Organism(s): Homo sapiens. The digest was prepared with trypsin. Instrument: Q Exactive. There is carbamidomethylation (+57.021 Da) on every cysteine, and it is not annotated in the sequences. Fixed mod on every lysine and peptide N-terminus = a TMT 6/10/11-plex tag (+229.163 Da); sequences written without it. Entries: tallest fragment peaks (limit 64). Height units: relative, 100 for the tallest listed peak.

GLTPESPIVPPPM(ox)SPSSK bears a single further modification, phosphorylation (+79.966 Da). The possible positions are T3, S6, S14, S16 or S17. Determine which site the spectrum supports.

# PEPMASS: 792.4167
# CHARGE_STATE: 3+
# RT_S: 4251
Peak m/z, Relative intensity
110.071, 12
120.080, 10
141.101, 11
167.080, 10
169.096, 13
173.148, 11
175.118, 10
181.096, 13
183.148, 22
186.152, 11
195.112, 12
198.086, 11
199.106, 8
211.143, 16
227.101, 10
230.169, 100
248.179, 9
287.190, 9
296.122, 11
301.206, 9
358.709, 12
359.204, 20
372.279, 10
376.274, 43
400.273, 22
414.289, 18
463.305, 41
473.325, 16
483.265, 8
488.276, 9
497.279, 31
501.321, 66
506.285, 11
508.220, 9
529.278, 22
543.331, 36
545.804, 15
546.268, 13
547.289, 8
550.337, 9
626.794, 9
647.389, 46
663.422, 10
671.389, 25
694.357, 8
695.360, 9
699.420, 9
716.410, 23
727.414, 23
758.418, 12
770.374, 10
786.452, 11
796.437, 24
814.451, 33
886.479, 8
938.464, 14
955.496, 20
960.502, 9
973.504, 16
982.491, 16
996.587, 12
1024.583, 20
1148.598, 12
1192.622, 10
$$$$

y3+ at 550.337 and y4+ at 647.389 will fit S14 but will not fit S16. It is S14, and not S17, that fits y2+ at 463.305, y3+ at 550.337 and y4+ at 647.389. S14 fits y9++ at 626.794, b6+ at 814.451 and b8+ at 1024.583; the alternative, S6, fails to. Site = S14; peptide = GLTPESPIVPPPM(ox)S(ph)PSSK.

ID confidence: 99%
Peak annotations:
- tag ion, 230.169
- b1+, 287.190
- y5-H3PO4++, 358.709
- a2+, 372.279
- y1+, 376.274
- b2+, 400.273
- y2+, 463.305
- a3+, 473.325
- b3+, 501.321
- y8-H3PO4++, 529.278
- y3+, 550.337
- y9++, 626.794
- y4+, 647.389
- a5+, 699.420
- y5-H3PO4+, 716.410
- b5+, 727.414
- a6+, 786.452
- b6-H2O+, 796.437
- b6+, 814.451
- y7-H3PO4+, 960.502
- a8+, 996.587
- b8+, 1024.583